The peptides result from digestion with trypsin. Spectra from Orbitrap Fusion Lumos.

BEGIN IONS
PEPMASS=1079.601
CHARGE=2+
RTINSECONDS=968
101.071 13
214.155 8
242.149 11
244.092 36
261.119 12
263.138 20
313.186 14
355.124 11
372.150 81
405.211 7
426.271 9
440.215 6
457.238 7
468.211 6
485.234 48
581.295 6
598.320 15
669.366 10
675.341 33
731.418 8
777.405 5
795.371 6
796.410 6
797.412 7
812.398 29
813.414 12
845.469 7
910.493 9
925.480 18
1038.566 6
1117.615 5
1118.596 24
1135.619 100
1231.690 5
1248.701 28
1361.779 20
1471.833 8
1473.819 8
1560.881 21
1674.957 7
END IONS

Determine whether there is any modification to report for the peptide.
No, nothing to report.

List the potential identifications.
DQQILAQLLPLLHGNVNGSK
P(correct): 0.99

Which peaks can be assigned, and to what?
405.211 = y4, 675.341 = y7, 812.398 = y8, 925.480 = y9, 1038.566 = y10, 1135.619 = y11, 1248.701 = y12, 1361.779 = y13, 1560.881 = y15, 244.092 = b2, 372.150 = b3, 485.234 = b4, 598.320 = b5, 797.412 = b7, 910.493 = b8, 795.371 = y8-NH3, 1117.615 = y11-H2O, 1118.596 = y11-NH3, 1471.833 = y14-H2O, 355.124 = b3-NH3, 468.211 = b4-NH3, 581.295 = b5-NH3, 457.238 = a4, 214.155 = internal QI-CO, 242.149 = internal QI, 313.186 = internal LAQ, 426.271 = internal QILA, 101.071 = immonium Q